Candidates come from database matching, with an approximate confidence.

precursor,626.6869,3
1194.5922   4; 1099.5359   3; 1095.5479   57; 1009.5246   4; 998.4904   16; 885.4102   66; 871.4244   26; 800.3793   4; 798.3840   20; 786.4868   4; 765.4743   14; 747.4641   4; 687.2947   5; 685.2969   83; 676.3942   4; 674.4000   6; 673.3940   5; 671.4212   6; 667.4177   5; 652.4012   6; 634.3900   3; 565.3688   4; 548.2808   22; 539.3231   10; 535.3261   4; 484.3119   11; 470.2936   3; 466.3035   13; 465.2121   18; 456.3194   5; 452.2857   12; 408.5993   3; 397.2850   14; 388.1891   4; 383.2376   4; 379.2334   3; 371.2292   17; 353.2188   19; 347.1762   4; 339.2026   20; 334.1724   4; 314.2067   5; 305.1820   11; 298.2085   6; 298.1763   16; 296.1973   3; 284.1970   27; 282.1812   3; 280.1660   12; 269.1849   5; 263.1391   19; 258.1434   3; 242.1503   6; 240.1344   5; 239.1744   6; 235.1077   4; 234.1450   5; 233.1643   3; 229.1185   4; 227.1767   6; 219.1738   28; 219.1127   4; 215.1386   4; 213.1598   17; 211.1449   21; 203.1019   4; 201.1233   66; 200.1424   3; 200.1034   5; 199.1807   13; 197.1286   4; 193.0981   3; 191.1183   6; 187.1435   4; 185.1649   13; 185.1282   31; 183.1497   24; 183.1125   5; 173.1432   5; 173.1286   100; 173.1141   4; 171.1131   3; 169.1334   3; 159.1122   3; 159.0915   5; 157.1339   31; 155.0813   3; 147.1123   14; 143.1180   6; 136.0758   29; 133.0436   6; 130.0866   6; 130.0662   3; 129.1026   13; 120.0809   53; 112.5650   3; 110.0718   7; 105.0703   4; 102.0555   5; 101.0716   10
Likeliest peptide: SILGIISVPLSIGYC(+57.02)ASK (prob. 99%)
Modifications: carbamidomethylation on C15
Molecular formula: C85H144N20O25S
Calculated monoisotopic mass: 1877.0332 Da
Mass error: +3.0 ppm
Cleavages seen: 13 of 17
Species: Homo sapiens
Order not shown by the fragments: S1-I2, I6-V8, G13-Y14
Fragment ions: 129.1026 (y1-18), 130.0866 (y1-17), 133.0436 (immonium C(cam)), 136.0758 (immonium Y), 143.1180 (LG-28 internal), 147.1123 (y1), 169.1334 (VP-28 internal), 171.1131 (LG internal), 173.1286 (a2), 183.1125 (b2-18), 183.1497 (PL-28 internal), 197.1286 (VP internal), 199.1807 (IL-28 internal), 201.1233 (b2), 211.1449 (PL internal), 227.1767 (IL internal), 234.1450 (y2), 240.1344 (SIG-18 internal), 258.1434 (SIG internal), 280.1660 (PLS-18 internal), 284.1970 (ILG internal), 296.1973 (b3-18), 298.1763 (PLS internal), 305.1820 (y3), 314.2067 (b3), 353.2188 (b4-18), 371.2292 (b4), 456.3194 (a5), 465.2121 (y4), 466.3035 (b5-18), 484.3119 (b5), 548.2808 (y10^2), 685.2969 (y6), 798.3840 (y7), 885.4102 (y8), 998.4904 (y9), 1095.5479 (y10)

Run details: Species: Homo sapiens. Recorded for this sample: material: FFPE prostate tissue; extract: whole cell protein extract; method: super-SILAC spike-in, SAX fractionation, Q Exactive. Peptide fragmentation: HCD.